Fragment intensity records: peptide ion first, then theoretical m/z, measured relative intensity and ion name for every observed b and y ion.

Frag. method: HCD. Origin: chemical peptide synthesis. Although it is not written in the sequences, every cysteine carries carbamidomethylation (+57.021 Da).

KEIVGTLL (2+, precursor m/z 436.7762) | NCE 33
```text
- 132.102 [100] (y1)
- 245.186 [27] (y2)
- 258.145 [21] (b2)
- 314.687 [2] (b6^2)
- 371.229 [38] (b3)
- 470.297 [18] (b4)
- 527.319 [18] (b5)
- 628.366 [66] (b6)
- 741.451 [22] (b7)
```

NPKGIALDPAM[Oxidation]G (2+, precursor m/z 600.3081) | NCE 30
```text
- 212.103 [4] (b2)
- 223.075 [100] (y2)
- 294.112 [16] (y3)
- 340.198 [12] (b3)
- 391.165 [96] (y4)
- 397.219 [9] (b4)
- 405.229 [14] (b8^2)
- 453.756 [37] (b9^2)
- 489.274 [24] (b10^2)
- 506.192 [20] (y5)
- 510.303 [13] (b5)
- 581.341 [12] (b6)
- 694.425 [27] (b7)
- 809.452 [98] (b8)
- 977.541 [40] (b10)
```

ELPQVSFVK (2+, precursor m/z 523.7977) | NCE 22
```text
- 147.113 [1] (y1)
- 243.134 [7] (b2)
- 402.734 [100] (y7^2)
- 480.282 [5] (y4)
- 579.350 [3] (y5)
- 707.409 [1] (y6)
- 804.461 [16] (y7)
```

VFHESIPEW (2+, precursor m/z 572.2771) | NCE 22
```text
- 205.097 [64] (y1)
- 334.140 [6] (y2)
- 384.203 [2] (b3)
- 405.711 [5] (b7^2)
- 431.193 [100] (y3)
- 470.232 [6] (b8^2)
- 513.246 [6] (b4)
- 544.277 [1] (y4)
- 600.278 [11] (b5)
- 713.362 [80] (b6)
- 810.414 [6] (b7)
- 939.457 [60] (b8)
```

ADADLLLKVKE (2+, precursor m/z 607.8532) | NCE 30
```text
- 148.060 [20] (y1)
- 187.071 [89] (b2)
- 258.108 [29] (b3)
- 276.155 [70] (y2)
- 365.247 [3] (y6^2)
- 373.135 [77] (b4)
- 375.224 [31] (y3)
- 421.789 [16] (y7^2)
- 479.303 [18] (y8^2)
- 486.219 [49] (b5)
- 503.319 [62] (y4)
- 514.821 [64] (y9^2)
- 572.335 [43] (y10^2)
- 599.304 [38] (b6)
- 616.403 [85] (y5)
- 712.388 [17] (b7)
- 729.487 [100] (y6)
- 840.483 [5] (b8)
- 842.571 [41] (y7)
- 939.551 [44] (b9)
- 957.598 [39] (y8)
- 1028.635 [24] (y9)
- 1067.646 [4] (b10)
- 1143.662 [5] (y10)
```

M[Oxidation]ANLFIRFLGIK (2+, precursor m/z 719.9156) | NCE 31
```text
- 147.113 [100] (y1)
- 219.080 [56] (b2)
- 260.197 [26] (y2)
- 317.218 [59] (y3)
- 333.123 [37] (b3)
- 430.302 [11] (y4)
- 446.207 [19] (b4)
- 505.268 [15] (b8^2)
- 577.371 [11] (y5)
- 590.321 [22] (b10^2)
- 610.879 [30] (y10^2)
- 646.398 [11] (y11^2)
- 733.472 [33] (y6)
- 846.556 [44] (y7)
- 993.624 [93] (y8)
- 1106.708 [26] (y9)
- 1122.613 [33] (b9)
- 1179.634 [48] (b10)
- 1220.751 [37] (y10)
```

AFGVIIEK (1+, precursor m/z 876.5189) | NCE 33
```text
- 147.113 [17] (y1)
- 219.113 [22] (b2)
- 276.134 [64] (b3)
- 375.203 [100] (b4)
- 389.239 [55] (y3)
- 488.287 [57] (b5)
- 502.324 [39] (y4)
- 601.392 [12] (y5)
- 658.413 [10] (y6)
```

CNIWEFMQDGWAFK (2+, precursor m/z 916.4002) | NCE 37
```text
- 147.113 [10] (y1)
- 275.081 [100] (b2)
- 294.181 [15] (y2)
- 365.218 [13] (y3)
- 388.165 [36] (b3)
- 551.298 [6] (y4)
- 608.319 [25] (y5)
- 723.346 [8] (y6)
- 851.405 [2] (y7)
- 982.445 [8] (y8)
- 1129.514 [12] (y9)
- 1258.556 [4] (y10)
- 1444.635 [7] (y11)
```

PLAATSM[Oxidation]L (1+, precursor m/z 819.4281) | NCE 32
```text
- 211.144 [49] (b2)
- 279.137 [33] (y2)
- 282.181 [100] (b3)
- 353.218 [67] (b4)
- 366.169 [24] (y3)
- 454.266 [34] (b5)
- 467.217 [15] (y4)
- 538.254 [12] (y5)
- 541.298 [17] (b6)
- 609.291 [10] (y6)
- 688.333 [8] (b7)
- 722.375 [2] (y7)
```

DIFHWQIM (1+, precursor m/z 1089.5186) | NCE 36
```text
- 150.058 [2] (y1)
- 229.118 [8] (b2)
- 376.187 [4] (b3)
- 391.201 [1] (y3)
- 513.246 [100] (b4)
- 577.280 [2] (y4)
- 699.325 [36] (b5)
- 714.339 [10] (y5)
- 827.383 [36] (b6)
- 861.408 [2] (y6)
- 940.468 [10] (b7)
```

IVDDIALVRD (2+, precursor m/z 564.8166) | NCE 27
```text
- 213.160 [49] (b2)
- 290.146 [9] (y2)
- 328.187 [9] (b3)
- 389.214 [10] (y3)
- 443.214 [21] (b4)
- 498.298 [2] (b9^2)
- 502.298 [15] (y4)
- 508.275 [1] (y9^2)
- 556.298 [5] (b5)
- 573.336 [48] (y5)
- 627.335 [4] (b6)
- 686.420 [14] (y6)
- 740.419 [1] (b7)
- 801.446 [15] (y7)
- 916.473 [100] (y8)
- 1015.542 [15] (y9)
```

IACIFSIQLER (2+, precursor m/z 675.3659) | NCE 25
```text
- 175.119 [5] (y1)
- 185.128 [13] (b2)
- 304.162 [7] (y2)
- 345.159 [63] (b3)
- 417.246 [8] (y3)
- 458.243 [12] (b4)
- 545.304 [20] (y4)
- 583.305 [33] (y9^2)
- 605.312 [6] (b5)
- 618.824 [4] (y10^2)
- 658.388 [14] (y5)
- 692.344 [2] (b6)
- 745.420 [47] (y6)
- 892.489 [100] (y7)
- 1005.573 [32] (y8)
- 1165.603 [18] (y9)
- 1236.641 [7] (y10)
```

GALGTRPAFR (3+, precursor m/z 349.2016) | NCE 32
```text
- 129.066 [11] (b2)
- 175.119 [35] (y1)
- 245.642 [5] (y4^2)
- 322.187 [3] (y2)
- 323.693 [2] (y5^2)
- 374.217 [7] (y6^2)
- 393.224 [5] (y3)
- 402.727 [100] (y7^2)
- 459.269 [51] (y8^2)
- 490.277 [62] (y4)
```

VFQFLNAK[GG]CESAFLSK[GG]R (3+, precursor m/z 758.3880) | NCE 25
```text
- 175.119 [8] (y1)
- 247.144 [29] (b2)
- 309.190 [2] (y4^2)
- 375.203 [41] (b3)
- 382.724 [6] (y5^2)
- 417.257 [5] (y2)
- 418.243 [3] (y6^2)
- 461.759 [3] (y7^2)
- 504.289 [42] (y3)
- 522.271 [14] (b4)
- 526.280 [2] (y8^2)
- 606.296 [14] (y9^2)
- 617.373 [39] (y4)
- 635.355 [14] (b5)
- 727.364 [22] (y10^2)
- 755.361 [4] (b12^2)
- 762.883 [25] (y11^2)
- 764.441 [49] (y5)
- 819.904 [56] (y12^2)
- 835.478 [24] (y6)
- 876.446 [56] (y13^2)
- 922.510 [26] (y7)
- 949.981 [100] (y14^2)
- 1014.010 [61] (y15^2)
- 1051.553 [12] (y8)
- 1062.573 [3] (b8)
- 1087.544 [16] (y16^2)
- 1211.584 [20] (y9)
```